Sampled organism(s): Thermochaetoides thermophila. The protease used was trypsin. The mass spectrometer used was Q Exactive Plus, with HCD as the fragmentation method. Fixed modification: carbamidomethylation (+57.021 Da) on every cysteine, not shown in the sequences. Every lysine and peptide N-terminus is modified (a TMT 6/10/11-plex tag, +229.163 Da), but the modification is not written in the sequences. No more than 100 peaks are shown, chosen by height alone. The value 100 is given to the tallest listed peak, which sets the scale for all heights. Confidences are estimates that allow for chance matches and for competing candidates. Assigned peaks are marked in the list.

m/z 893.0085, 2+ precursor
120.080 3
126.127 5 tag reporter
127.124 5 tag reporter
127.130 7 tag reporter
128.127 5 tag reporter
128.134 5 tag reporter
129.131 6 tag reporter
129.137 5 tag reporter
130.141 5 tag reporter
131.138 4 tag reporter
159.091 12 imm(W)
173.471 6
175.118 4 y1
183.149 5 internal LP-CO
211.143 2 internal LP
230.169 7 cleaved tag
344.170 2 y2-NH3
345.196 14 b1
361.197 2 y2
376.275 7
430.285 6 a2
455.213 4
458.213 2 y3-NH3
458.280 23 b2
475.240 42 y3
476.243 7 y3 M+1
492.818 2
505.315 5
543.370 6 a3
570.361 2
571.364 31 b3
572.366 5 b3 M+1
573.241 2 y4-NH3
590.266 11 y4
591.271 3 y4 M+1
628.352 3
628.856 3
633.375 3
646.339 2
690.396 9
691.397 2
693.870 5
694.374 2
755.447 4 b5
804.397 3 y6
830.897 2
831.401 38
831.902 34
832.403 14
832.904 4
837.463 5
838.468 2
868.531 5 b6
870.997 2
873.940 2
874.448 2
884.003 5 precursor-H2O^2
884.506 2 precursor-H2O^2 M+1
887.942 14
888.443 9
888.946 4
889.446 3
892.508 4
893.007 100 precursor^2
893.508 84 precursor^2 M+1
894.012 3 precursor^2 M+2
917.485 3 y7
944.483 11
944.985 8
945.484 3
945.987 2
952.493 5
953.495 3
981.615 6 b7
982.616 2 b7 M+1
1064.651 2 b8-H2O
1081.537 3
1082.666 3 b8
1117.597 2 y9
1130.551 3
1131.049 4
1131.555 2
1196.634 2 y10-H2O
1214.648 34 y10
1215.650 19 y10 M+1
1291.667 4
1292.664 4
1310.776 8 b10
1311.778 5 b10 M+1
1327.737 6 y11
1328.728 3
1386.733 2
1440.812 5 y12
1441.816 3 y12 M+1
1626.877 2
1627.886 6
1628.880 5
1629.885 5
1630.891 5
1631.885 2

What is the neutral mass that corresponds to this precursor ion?
1784.002 Da, i.e. (m/z − 1.00728) × 2.

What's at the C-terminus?
Arginine [R].

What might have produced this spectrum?
DLLPSLLTLN(deam)NWR
Confidence in the match: 99%
Other possibilities: nothing close